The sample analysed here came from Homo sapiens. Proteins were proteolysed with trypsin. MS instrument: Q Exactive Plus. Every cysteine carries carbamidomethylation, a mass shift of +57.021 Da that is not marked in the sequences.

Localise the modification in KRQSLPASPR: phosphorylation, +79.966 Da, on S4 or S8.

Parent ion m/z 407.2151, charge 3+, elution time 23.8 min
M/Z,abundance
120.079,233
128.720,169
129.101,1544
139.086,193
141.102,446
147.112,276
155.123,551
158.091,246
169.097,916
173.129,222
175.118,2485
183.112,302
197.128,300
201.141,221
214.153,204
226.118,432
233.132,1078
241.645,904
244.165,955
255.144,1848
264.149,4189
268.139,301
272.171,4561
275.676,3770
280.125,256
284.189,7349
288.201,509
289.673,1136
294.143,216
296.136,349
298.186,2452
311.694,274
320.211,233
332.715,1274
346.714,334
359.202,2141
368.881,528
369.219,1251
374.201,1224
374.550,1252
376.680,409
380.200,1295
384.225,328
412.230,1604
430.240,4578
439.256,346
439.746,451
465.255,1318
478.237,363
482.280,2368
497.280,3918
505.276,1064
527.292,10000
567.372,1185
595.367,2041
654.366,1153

When tested against y5^2+ at 264.149, y4 at 430.240 and y5 at 527.292, the placement at S4 holds and the placement at S8 does not. With the modification at S4, the peptide reads KRQS[Phospho]LPASPR.

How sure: very strong
Assigned peaks: 527.292 (y5), 430.240 (y4), 272.171 (y2), 264.149 (y5^2+), 497.280 (y9-H3PO4^2+), 175.118 (y1), 298.186 (b5-H3PO4^2+), 482.280 (b4-H3PO4), 359.202 (y3), 595.367 (b5-H3PO4), 255.144 (y2-NH3), 412.230 (y4-H2O), 169.097 (int PA), 241.645 (b4-H3PO4^2+), 141.102 (int PA-CO), 346.714 (b6-H3PO4^2+), 158.091 (y1-NH3)